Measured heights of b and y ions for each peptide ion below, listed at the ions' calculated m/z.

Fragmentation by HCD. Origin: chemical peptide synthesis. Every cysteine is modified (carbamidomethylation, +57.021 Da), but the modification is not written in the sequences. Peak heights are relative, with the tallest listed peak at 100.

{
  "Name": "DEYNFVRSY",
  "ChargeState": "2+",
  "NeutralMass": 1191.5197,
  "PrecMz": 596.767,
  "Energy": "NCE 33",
  "mass_to_charge": [182.081, 245.077, 269.113, 408.140, 425.214, 522.183, 524.283, 671.351, 785.394, 924.421, 948.457],
  "ab": [76, 58, 14, 7, 39, 6, 63, 66, 100, 10, 71],
  "assignment": ["y1", "b2", "y2", "b3", "y3", "b4", "y4", "y5", "y6", "b7", "y7"]
}

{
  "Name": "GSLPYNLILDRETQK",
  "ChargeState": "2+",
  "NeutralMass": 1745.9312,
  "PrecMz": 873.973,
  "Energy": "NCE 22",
  "mass_to_charge": [147.113, 258.145, 275.171, 355.198, 376.219, 505.262, 615.346, 661.363, 736.891, 745.404, 776.390, 800.920, 801.946, 845.462, 858.472, 889.474, 1002.558, 1086.583, 1115.642, 1229.685, 1371.727, 1392.748, 1472.774, 1489.801, 1600.833],
  "ab": [5, 2, 4, 1, 6, 1, 2, 17, 7, 100, 6, 4, 14, 4, 5, 11, 11, 6, 5, 2, 4, 2, 5, 7, 4],
  "assignment": ["y1", "b3", "y2", "b4", "y3", "y4", "y10^2", "y5", "b13^2", "y12^2", "y6", "b14^2", "y13^2", "y14^2", "b8", "y7", "y8", "b10", "y9", "y10", "b12", "y11", "b13", "y12", "b14"]
}

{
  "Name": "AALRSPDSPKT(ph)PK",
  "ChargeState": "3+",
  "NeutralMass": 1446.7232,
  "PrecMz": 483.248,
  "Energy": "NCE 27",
  "mass_to_charge": [143.081, 147.113, 244.166, 325.667, 356.193, 369.183, 399.709, 448.235, 499.299, 512.283, 553.275, 596.790, 602.790, 650.327, 651.316, 653.332, 688.850, 711.378, 737.359, 798.410, 852.386],
  "ab": [13, 16, 100, 25, 7, 34, 5, 4, 6, 16, 7, 5, 34, 24, 5, 32, 19, 45, 7, 33, 5],
  "assignment": ["b2", "y1", "y2", "y5^2", "b7^2", "y6^2", "b8^2", "b9^2", "b5", "b10^2", "y4", "y10^2", "b11^2", "y5", "b12^2", "y11^2", "y12^2", "b7", "y6", "b8", "y7"]
}

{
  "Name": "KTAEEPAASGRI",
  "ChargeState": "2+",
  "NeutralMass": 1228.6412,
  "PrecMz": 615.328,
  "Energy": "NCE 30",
  "mass_to_charge": [132.102, 230.150, 301.187, 336.195, 430.230, 432.257, 549.781, 559.272, 574.331, 671.383, 727.362, 798.399, 800.426, 929.469, 1000.506, 1101.553],
  "ab": [2, 12, 5, 4, 7, 6, 8, 48, 5, 100, 3, 4, 31, 18, 46, 51],
  "assignment": ["y1", "b2", "b3", "y7^2", "b4", "y4", "b11^2", "b5", "y6", "y7", "b7", "b8", "y8", "y9", "y10", "y11"]
}

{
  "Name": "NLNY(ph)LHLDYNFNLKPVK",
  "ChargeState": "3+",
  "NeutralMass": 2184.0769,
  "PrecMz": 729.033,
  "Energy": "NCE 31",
  "mass_to_charge": [147.113, 228.134, 343.234, 471.329, 584.413, 698.456, 744.404, 800.946, 845.524, 922.461, 959.567, 979.482, 1036.024, 1122.631, 1237.658, 1350.742, 1487.801],
  "ab": [32, 37, 100, 16, 5, 21, 24, 16, 8, 31, 8, 99, 8, 6, 20, 9, 6],
  "assignment": ["y1", "b2", "y3", "y4", "y5", "y6", "y12^2", "y13^2", "y7", "y14^2", "y8", "y15^2", "y16^2", "y9", "y10", "y11", "y12"]
}

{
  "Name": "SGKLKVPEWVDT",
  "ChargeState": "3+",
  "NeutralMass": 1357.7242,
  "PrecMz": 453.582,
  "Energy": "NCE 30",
  "mass_to_charge": [120.066, 145.061, 235.092, 257.671, 273.156, 307.205, 355.732, 386.240, 420.253, 513.293, 514.335, 562.827, 613.403, 620.340, 839.499, 1025.578],
  "ab": [100, 8, 23, 3, 14, 22, 3, 31, 9, 54, 14, 16, 41, 42, 15, 14],
  "assignment": ["y1", "b2", "y2", "b5^2", "b3", "b6^2", "b7^2", "b4", "b8^2", "b9^2", "b5", "b10^2", "b6", "b11^2", "b8", "b9"]
}

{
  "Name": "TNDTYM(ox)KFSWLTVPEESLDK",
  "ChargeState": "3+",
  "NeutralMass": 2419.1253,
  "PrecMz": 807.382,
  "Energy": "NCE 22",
  "mass_to_charge": [216.098, 331.125, 409.201, 432.173, 458.735, 552.737, 565.801, 645.777, 658.840, 702.319, 720.341, 742.271, 752.842, 802.377, 817.394, 839.938, 870.366, 916.462, 994.987, 1017.510, 1103.025, 1104.467, 1130.594, 1290.546, 1403.630, 1603.746],
  "ab": [3, 1, 16, 2, 3, 2, 3, 10, 2, 13, 2, 3, 18, 9, 100, 1, 2, 13, 2, 35, 4, 5, 6, 4, 3, 2],
  "assignment": ["b2", "b3", "y7^2", "b4", "y8^2", "b9^2", "y10^2", "b10^2", "y11^2", "b11^2", "y6", "b6", "b12^2", "b13^2", "y7", "y14^2", "b7", "y8", "y16^2", "y9", "y18^2", "b9", "y10", "b10", "b11", "b13"]
}